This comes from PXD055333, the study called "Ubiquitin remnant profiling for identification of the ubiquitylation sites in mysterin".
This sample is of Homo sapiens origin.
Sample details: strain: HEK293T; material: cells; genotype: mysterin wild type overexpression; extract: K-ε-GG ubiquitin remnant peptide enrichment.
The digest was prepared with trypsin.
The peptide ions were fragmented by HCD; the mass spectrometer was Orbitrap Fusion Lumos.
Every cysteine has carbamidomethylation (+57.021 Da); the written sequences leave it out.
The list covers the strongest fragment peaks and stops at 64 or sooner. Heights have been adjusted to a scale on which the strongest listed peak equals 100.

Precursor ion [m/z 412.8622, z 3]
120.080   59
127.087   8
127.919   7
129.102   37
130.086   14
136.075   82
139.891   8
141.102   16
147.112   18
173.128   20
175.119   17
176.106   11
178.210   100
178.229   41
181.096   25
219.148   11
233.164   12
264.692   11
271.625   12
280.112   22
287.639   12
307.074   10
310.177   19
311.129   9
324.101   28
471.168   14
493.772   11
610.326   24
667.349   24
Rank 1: YCFVDK(gg)YK, 99%
Chemical formula: C57H81N13O16S
Theoretical neutral mass: 1235.5645 Da
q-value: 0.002
From protein: Ribonucleoprotein PTB-binding 1 (RAVER1, Q8IY67)
Stretches of unproven order: Y1-C2, D5-K6
Matched peaks:
147.11 → y1
310.18 → y2
667.35 → y4
324.10 → b2
471.17 → b3
129.10 → y1-H2O
130.09 → y1-NH3
120.08 → imm F
136.08 → imm Y